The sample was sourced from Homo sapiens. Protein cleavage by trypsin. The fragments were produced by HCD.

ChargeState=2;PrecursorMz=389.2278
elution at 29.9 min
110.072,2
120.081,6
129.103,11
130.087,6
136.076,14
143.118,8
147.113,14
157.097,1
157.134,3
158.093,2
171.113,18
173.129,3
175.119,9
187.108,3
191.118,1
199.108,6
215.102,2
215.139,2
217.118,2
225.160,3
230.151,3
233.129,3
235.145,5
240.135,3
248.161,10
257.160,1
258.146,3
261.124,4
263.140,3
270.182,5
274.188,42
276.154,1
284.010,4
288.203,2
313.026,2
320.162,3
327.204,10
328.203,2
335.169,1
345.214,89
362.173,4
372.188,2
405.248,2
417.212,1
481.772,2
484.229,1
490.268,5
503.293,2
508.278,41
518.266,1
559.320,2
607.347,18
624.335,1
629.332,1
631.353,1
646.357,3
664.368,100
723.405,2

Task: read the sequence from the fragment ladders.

The 2+ precursor at m/z 389.2278 corresponds to a neutral mass of 776.441 Da.

For the y series, read from the C-terminus and start from water plus a proton (19.018):
y1 147.113: +128.095 = K
y2 248.161: +101.048 = T
y3 345.214: +97.053 = P
y4 508.278: +163.064 = Y
y5 607.347: +99.069 = V
y6 664.368: +57.021 = G
Intact peptide (MH+) less the final y ion: 113.08 = L/I

Reading from the N-terminal end, the b series starts at a proton (1.007):
b2 171.113: +170.106 = perhaps A + V, or G + L/I (order unknown)
b3 270.182: +99.069 = V

The peptide in the match is LGVYPTK, at 776.443 Da by calculation. Caveat: nothing in these steps tells L from I.

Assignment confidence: confident, 99%
Peak assignments: y6 (664.368); y3 (345.214); y4 (508.278); b2 (171.113); y5 (607.347); y1 (147.113); imm Y (136.076); y1-H2O (129.103); y3-H2O (327.204); y2 (248.161); a2 (143.118); PT internal (199.108); y1-NH3 (130.087); b3 (270.182); VY-CO internal (235.145); y4-H2O (490.268); YP internal (261.124); YPT internal (362.173); y2-H2O (230.151); GVY internal (320.162); y6-H2O (646.357); VY internal (263.140); YP-CO internal (233.129); GVYP internal (417.212); GV internal (157.097)